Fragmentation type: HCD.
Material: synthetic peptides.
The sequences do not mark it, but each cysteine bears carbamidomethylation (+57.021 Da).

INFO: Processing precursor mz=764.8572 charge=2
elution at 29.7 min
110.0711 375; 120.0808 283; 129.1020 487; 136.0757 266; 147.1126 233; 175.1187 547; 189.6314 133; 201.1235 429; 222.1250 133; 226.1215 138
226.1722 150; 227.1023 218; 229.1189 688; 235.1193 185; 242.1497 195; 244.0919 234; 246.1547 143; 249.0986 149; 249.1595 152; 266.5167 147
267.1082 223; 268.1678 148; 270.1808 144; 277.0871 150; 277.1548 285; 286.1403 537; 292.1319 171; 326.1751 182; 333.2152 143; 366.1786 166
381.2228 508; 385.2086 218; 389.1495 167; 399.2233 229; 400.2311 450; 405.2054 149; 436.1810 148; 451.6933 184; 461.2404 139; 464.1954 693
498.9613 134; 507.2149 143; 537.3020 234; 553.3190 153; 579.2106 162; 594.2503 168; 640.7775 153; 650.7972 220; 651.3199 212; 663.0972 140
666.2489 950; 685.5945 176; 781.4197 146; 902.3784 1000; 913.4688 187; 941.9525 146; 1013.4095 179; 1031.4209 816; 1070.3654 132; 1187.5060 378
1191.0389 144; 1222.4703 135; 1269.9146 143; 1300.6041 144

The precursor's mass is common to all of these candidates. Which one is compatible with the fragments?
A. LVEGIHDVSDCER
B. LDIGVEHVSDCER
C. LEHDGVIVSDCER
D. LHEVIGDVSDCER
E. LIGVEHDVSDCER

B: LDIGVEHVSDCER. Matches among the b and y ions: 7 for A, 13 for B, 5 for C, 4 for D and 4 for E.

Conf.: 99%
Ions assigned: y7 at 902.3784; y5 at 666.2489; y8 at 1031.4209; y3 at 464.1954; b2 at 229.1189; y1 at 175.1187; internal DIG at 286.1403; a2 at 201.1235; y10 at 1187.5060; imm(H) at 110.0711; b4 at 399.2233; internal EH at 267.1082; y11++ at 650.7972; internal DIGV at 385.2086; y7++ at 451.6933; y8-H2O at 1013.4095; y10++ at 594.2503; internal VEH at 366.1786; y4 at 579.2106; internal EH-H2O at 249.0986; internal IGV at 270.1808; y11 at 1300.6041; y8-H2O++ at 507.2149